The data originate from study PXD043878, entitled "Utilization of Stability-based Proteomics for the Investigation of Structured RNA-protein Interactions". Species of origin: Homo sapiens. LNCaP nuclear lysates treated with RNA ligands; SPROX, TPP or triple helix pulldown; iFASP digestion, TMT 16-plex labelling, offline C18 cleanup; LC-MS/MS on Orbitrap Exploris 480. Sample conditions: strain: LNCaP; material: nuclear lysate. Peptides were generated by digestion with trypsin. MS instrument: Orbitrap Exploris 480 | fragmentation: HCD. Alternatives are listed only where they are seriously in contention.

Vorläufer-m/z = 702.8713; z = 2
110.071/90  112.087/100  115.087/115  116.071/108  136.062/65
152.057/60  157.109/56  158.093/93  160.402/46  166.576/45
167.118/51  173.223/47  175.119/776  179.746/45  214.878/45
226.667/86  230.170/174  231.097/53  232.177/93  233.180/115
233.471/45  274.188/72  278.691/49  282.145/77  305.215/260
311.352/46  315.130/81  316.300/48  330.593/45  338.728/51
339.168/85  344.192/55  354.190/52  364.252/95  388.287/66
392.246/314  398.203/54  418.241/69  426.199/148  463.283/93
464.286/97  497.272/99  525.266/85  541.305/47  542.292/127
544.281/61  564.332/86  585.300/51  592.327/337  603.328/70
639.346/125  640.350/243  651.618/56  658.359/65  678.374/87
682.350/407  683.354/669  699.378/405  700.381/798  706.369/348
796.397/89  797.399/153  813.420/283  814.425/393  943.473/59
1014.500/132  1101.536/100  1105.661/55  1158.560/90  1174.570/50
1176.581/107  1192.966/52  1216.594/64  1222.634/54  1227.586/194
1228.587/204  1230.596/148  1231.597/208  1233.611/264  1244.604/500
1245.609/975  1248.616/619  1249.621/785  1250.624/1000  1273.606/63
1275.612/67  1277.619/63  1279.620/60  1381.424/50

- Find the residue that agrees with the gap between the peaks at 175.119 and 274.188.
  Gap of 99.069 observed, consistent with residue mass 99.068 for valine (V).

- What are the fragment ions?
  y1 (175.119), y7-NH3 (682.350), y7 (699.378), b4 (706.369), b3 (592.327), b1 (392.246), y8 (813.420), tag ion (305.215), int PPSGS (426.199), R-NH3 immonium (112.087), a1 (364.252), y1-NH3 (158.093), b2 (463.283), y8-NH3 (796.397), a4 (678.374), a3 (564.332), int PPSG (339.168), int PPSGSV (525.266), int AEN (315.130), int PPS (282.145), y2 (274.188), y4 (418.241), y1-H2O (157.109), y3-NH3 (344.192), y6-NH3 (585.300)

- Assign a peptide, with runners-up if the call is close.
  (+304.21)-SAENPPSGSVR, almost certain, 99%